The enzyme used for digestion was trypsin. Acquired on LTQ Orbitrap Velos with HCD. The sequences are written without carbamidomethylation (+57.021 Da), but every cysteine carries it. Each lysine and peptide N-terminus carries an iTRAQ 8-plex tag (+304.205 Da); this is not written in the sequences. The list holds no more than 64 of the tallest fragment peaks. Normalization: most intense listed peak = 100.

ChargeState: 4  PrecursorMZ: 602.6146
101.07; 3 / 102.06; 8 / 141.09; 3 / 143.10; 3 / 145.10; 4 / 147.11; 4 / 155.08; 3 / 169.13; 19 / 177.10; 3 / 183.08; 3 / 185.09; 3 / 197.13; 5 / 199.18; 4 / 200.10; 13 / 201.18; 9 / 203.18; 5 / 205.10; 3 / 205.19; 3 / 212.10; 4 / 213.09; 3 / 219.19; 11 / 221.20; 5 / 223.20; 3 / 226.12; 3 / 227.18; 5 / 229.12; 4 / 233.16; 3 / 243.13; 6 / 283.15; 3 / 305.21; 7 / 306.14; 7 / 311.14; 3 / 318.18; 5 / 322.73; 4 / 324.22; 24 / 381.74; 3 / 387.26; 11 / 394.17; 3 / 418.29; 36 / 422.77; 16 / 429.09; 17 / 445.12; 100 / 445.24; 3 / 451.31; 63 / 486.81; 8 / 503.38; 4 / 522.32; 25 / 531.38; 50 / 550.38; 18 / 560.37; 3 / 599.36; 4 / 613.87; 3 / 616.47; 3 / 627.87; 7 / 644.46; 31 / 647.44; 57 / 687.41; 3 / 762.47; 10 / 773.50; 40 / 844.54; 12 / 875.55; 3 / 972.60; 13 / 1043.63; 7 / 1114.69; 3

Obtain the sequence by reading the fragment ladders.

The neutral mass is 2406.429 Da for the 4+ precursor at m/z 602.6146.

y ladder (C-terminus first), start = water + proton (19.018):
y1 451.31: +432.29 = K(+304.21)
y2 550.38: +99.07 = V
y3 647.44: +97.06 = P
y4 762.47: +115.03 = D
y5 875.55: +113.08 = L/I
Last y -> MH+ (whole peptide): 1531.89 = an open gap

With a proton (1.007) as the starting point, the b ladder from the N-terminus reads:
b1 418.29: +417.28 = L/I with the terminal +304.21
b2 531.38: +113.09 = L/I
b3 644.46: +113.08 = L/I
b4 773.50: +129.04 = E
b5 844.54: +71.04 = A
b6 972.60: +128.06 = Q
b7 1043.63: +71.03 = A

Given the precursor mass, the b ion at 1043.63 and the y ion at 875.55 break bonds that are 489.26 apart: an open gap

So far the sequence reads LLLEAQA(489.26 Da)LDPVK, with masses in place of the unread parts. L stands for leucine or isoleucine, which have the same mass.

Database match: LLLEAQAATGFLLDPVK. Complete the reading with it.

- ATGFL: calculated 489.259, observed 489.26
The peptide's calculated mass is 2406.435 Da.

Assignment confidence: firm, 99%
Annotation:
451.31,y1
647.44,y3
531.38,b2
773.50,b4
418.29,b1
644.46,b3
324.22,y3++
169.13,int(PV-CO)
550.38,y2
972.60,b6
200.10,int(AQ)
844.54,b5
762.47,y4
102.06,Imm-E
306.14,int(TGF)
1043.63,b7
305.21,whole tag
243.13,int(LE)
197.13,int(PV)
318.18,int(GFL)
227.18,int(LL)
199.18,int(LL-CO)
503.38,a2
229.12,int(LD)
101.07,Imm-Q
381.74,y4++
875.55,y5
185.09,int(DP-CO)
177.10,int(GF-CO)
205.10,int(GF)
213.09,int(DP)
616.47,a3